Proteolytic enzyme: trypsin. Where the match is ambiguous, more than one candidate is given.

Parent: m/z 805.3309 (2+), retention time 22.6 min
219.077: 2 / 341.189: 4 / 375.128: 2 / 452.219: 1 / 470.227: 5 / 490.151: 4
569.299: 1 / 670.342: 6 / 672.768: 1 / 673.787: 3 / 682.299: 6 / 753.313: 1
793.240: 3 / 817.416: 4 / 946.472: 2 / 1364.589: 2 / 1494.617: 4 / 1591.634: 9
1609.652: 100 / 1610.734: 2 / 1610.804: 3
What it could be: unknown
Neutral mass: 1608.647 Da